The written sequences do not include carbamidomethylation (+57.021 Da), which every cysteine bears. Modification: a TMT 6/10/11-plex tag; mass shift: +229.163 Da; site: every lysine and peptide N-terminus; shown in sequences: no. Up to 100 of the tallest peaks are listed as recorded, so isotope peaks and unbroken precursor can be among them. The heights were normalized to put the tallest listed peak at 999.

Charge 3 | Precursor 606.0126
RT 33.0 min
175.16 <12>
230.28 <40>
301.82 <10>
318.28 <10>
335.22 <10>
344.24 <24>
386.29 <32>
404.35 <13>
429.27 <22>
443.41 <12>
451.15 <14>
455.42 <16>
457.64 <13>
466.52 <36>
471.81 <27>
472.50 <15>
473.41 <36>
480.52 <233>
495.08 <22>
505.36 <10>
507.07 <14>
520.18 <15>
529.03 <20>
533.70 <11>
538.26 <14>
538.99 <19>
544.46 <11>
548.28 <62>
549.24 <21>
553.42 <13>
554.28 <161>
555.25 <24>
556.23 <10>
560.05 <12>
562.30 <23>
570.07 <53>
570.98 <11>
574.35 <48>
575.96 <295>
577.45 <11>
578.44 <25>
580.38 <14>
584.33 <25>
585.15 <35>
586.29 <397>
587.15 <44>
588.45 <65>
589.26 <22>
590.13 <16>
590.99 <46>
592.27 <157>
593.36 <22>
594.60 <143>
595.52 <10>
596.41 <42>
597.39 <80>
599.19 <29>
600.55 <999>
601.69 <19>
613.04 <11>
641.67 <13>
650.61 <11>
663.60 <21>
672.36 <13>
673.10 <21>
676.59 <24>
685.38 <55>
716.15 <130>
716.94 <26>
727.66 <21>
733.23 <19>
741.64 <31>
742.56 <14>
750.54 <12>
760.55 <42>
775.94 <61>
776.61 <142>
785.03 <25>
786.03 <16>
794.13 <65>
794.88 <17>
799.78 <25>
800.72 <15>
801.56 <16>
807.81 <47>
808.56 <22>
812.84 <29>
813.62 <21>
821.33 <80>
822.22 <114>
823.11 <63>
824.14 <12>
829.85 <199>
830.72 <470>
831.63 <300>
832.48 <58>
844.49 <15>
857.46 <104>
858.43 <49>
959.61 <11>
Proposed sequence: RSEKPPAGSICR
Probability: 99%
Mods: only the fixed ones
Precursor error: -1.7 ppm
Matched intensity: 15%
Cleavages seen: 6 of 11
Protein match: Ribosomal RNA processing protein 1 homolog A (RRP1, P56182)
Taxon: Homo sapiens
Order not fixed by the main ion series: E3-K4, P5-A7, G8-I10
Annotation:
b1 386.29
y8(2+) 429.27
b2 473.41
b4(2+) 480.52
b3-H2O 584.33
y5 592.27
y5 M+1 593.36
y11(2+) 716.15
b10(2+) 741.64
b11(2+) 821.33
y8 857.46
y8 M+1 858.43

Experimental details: The sample comes from Homo sapiens. Enzyme: trypsin. The measurements used Orbitrap Fusion Lumos as the mass spectrometer and CID for fragmentation. MS2 resolution: low (0.5 m/z tolerance).